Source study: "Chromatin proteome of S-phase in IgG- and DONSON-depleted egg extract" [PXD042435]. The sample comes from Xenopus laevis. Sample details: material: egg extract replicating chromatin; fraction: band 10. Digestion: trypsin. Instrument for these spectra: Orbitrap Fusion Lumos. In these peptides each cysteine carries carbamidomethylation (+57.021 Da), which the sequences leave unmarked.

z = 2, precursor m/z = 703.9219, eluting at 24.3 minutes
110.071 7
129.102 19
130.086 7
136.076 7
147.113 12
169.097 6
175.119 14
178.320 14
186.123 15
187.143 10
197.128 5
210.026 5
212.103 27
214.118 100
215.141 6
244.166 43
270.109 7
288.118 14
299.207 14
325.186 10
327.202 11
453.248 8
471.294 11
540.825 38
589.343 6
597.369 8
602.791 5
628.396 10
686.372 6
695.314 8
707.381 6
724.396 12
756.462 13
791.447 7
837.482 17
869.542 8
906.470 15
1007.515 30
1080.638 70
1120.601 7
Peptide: GGVLPNIQSALLPK (99%)
Modifications: none
Molecular formula: C64H111N17O18
Theoretical neutral mass: 1405.8293 Da
Precursor mass error: -0.0 ppm
Share of listed intensity explained: 65%
Bond coverage: 7 of 13
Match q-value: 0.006
Neutral mass: 1405.829 Da
Specificity: one end was not made by the enzyme
Peak assignments:
129.10 → y1-H2O
130.09 → y1-NH3
147.11 → y1
186.12 → a3
212.10 → int. PN
214.12 → b3
244.17 → y2
299.21 → a4
325.19 → int. LPN
327.20 → b4
453.25 → int. PNIQ
540.83 → y10²⁺
597.37 → y11²⁺
628.40 → y6
756.46 → y7
869.54 → y8
1080.64 → y10